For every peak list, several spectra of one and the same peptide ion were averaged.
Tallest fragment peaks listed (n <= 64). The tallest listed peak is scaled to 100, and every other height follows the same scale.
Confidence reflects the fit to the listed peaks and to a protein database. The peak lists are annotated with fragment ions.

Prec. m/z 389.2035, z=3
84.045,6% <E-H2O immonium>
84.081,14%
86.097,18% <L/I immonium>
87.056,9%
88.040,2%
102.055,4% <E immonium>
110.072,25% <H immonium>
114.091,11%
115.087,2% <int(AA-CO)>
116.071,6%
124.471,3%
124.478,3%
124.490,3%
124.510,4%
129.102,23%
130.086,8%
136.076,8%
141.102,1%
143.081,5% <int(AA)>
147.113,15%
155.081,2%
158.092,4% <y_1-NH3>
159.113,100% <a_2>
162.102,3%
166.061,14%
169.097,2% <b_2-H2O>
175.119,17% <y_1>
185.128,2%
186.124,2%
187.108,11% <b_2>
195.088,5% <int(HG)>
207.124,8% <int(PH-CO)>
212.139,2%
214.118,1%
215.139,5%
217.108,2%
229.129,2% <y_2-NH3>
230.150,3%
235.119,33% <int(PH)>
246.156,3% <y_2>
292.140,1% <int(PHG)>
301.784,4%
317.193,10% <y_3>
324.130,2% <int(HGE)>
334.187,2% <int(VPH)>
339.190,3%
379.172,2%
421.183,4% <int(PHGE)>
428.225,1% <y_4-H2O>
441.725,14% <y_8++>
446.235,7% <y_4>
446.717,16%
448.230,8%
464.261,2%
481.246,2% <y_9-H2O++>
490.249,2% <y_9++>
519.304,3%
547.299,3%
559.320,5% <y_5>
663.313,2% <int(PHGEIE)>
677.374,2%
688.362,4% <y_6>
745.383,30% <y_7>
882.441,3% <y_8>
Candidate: SVPHGEIEAAR
Match probability: 99%
Elemental formula: C49H80N16O17 | Calculated mass: 1164.5887 Da | Backbone bonds with an ion: 9 of 10 | Protein match: Histidine/lysine/arginine/ornithine transport system permease protein HisM (hisM, P0AEU3) | Stretches of unproven order: S1-V2

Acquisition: Sample species: Escherichia coli. For these spectra the fragmentation method was HCD.